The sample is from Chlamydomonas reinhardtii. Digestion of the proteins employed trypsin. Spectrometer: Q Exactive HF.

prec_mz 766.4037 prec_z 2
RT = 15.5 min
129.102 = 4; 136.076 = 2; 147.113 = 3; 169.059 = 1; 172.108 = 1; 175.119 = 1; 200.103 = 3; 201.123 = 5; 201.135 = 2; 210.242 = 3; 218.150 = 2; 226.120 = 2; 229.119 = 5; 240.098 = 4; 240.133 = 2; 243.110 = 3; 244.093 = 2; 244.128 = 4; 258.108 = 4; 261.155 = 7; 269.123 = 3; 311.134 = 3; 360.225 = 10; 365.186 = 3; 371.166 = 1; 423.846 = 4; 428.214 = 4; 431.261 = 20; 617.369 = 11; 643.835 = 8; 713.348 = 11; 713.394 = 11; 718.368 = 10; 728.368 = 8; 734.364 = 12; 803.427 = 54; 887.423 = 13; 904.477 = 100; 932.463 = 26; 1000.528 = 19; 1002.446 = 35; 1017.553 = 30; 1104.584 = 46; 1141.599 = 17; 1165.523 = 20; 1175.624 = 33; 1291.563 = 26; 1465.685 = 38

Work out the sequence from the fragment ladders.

From precursor m/z 766.4037 and charge 2+, the neutral mass comes to 1530.793 Da.

y series from the C-terminal end, starting value H2O + H+ (19.018):
y1 147.113: +128.095 = K
y2 261.155: +114.042 = N
y3 360.225: +99.070 = V
y4 431.261: +71.036 = A
y6 617.369: +186.108 = a mass that would fit S + V
y8 803.427: +186.058 = a mass that would fit A + D, or E + G
y9 904.477: +101.050 = T
y10 1017.553: +113.076 = L/I
y11 1104.584: +87.031 = S
y12 1175.624: +71.040 = A
Interval from the last y ion to the full peptide (MH+): 356.18 = a gap, left open

For the b series, read from the N-terminus and start from a proton (1.007):
b2 229.119: +228.112 = a mass that would fit D + L/I, or E + V, or M + P
b4 428.214: +199.095 = a mass that would fit A + Q

Joining the ladders at b 229.119 and y 1175.624: 128.06 = Q

Combined: (228.112 Da)QASLT(186.058 Da)(186.108 Da)AVNK. These steps give only the mass of each gap. Leu and Ile weigh the same, so both are written L.

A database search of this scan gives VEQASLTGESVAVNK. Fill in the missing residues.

228.112 Da is VE, whose residues add up to 228.111.
186.058 Da is GE, whose residues add up to 186.064.
186.108 Da is SV, whose residues add up to 186.100.
Calculated mass 1530.789 Da; observed 1530.793 Da.

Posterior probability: 99%
Peaks accounted for:
129.102: y1-H2O
147.113: y1
172.108: QA-CO internal
200.103: QA internal
201.123: a2
229.119: b2
240.098: EQ-H2O internal
244.128: y2-NH3
258.108: EQ internal
261.155: y2
360.225: y3
428.214: b4
431.261: y4
617.369: y6
643.835: y13-NH3(2+)
803.427: y8
904.477: y9
1000.528: y10-NH3
1017.553: y10
1104.584: y11
1175.624: y12